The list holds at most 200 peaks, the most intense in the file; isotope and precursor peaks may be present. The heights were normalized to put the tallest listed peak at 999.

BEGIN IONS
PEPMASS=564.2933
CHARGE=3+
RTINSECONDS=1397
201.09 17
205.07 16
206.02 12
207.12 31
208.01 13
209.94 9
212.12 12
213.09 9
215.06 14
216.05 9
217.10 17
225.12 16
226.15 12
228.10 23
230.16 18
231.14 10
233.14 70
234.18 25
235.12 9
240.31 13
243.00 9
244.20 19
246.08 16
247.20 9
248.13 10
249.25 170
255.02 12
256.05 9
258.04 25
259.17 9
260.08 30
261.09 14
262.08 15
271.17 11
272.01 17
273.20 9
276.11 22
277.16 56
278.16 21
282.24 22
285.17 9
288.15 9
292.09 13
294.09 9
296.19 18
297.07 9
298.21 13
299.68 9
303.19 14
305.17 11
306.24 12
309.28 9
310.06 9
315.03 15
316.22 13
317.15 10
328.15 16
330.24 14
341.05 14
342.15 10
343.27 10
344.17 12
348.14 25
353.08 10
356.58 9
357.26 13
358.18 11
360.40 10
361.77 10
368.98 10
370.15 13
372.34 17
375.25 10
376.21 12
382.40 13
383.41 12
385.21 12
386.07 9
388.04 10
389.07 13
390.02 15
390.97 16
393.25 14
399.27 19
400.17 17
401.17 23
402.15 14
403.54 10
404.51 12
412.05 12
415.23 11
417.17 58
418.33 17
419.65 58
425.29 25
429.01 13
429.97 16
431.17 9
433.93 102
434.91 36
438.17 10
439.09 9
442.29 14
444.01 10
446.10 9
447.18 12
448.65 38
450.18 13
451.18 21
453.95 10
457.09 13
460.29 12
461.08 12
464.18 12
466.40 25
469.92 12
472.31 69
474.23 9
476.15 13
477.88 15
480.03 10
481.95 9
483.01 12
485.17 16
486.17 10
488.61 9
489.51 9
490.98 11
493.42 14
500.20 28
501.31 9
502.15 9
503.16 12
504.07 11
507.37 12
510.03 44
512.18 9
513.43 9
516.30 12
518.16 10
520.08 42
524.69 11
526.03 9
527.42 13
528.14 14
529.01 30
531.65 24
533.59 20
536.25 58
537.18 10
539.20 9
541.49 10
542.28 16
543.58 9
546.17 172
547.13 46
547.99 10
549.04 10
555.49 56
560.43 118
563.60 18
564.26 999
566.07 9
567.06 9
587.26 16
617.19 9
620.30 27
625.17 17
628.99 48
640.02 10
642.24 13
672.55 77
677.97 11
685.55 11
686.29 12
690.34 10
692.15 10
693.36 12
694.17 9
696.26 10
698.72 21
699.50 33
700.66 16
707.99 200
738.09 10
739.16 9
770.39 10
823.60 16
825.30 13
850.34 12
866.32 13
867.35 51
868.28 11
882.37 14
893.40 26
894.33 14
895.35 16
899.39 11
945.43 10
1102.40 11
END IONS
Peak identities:
mz,ion
446.10,y3 +RDR
531.65,y9++
560.43,y10++ +G
419.65,y11+++ +H
672.55,y12++ +S
448.65,y12+++
707.99,y13++ +A
472.31,y13+++
510.03,y14+++ +I
348.14,b3 +YIA
425.29,b8++
625.17,y5-NH3
Potential peptides:
1. YIASHGYGVTPVRDR, very strong, 99%
Modifications: none; Backbone bonds with an ion: 8 of 14; Protein: Putative ring-cleaving dioxygenase MhqO (mhqO, P96693); Taxon: Bacillus subtilis; Precursor neutral mass: 1689.858 Da; Order taken from the database: Y7-G8, V9-V12, R13-R15

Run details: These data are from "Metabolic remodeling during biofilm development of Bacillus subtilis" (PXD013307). Species: Bacillus subtilis subsp. subtilis NCIB 3610 = ATCC 6051 = DSM 10. Recorded for this sample: strain: NCIB 3610; material: pellicle biofilm cells; time: 32 h. Protein digestion was performed with trypsin. The data were collected using HCD fragmentation. Fragment m/z values are accurate only to about 0.5.